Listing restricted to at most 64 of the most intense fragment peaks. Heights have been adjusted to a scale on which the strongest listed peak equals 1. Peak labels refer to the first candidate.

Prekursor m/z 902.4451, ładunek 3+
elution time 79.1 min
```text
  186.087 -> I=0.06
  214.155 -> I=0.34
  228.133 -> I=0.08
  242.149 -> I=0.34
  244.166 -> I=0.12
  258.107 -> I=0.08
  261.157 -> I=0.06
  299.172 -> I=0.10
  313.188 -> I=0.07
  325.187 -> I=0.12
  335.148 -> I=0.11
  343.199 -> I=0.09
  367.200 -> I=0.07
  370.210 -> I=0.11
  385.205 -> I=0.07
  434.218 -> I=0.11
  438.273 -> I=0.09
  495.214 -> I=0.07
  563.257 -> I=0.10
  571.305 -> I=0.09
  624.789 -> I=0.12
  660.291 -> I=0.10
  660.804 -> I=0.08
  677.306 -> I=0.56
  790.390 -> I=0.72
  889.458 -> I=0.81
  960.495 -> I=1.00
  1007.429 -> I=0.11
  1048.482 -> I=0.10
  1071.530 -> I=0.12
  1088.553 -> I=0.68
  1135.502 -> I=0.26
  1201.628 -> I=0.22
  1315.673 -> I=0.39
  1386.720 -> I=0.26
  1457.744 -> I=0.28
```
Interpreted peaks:
- y2, 335.148
- y3, 434.218
- y4, 563.257
- y5, 677.306
- y6, 790.390
- y7, 889.458
- y8, 960.495
- y9, 1088.553
- y10, 1201.628
- y11, 1315.673
- y12, 1386.720
- y13, 1457.744
- b2, 242.149
- b3, 343.199
- b5, 571.305
- b9, 1007.429
- b10, 1135.502
- y9-17, 1071.530
- b3-18, 325.187
- b4-18, 438.273
- a2, 214.155
- int. AN, 186.087
- int. NL, 228.133
- int. ANL, 299.172
- int. QIA, 313.188
- int. IAAN, 370.210
Putative IDs:
1. [+57.0215]-IATLDM[+15.9949]SSDQIAANLQAVINEVC[+57.0215]R, probability 0.65

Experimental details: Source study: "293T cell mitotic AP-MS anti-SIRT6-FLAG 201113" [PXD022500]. The specimen is from Homo sapiens. Recorded for this sample: strain: HEK293T; material: cells; treatment: paclitaxel (mitotic arrest); time: mitosis; medium: DMEM with 10% fetal bovine serum; extract: anti-FLAG immunoprecipitation, in-gel digest. The digestion used trypsin. Recorded with HCD fragmentation (instrument: Q Exactive HF).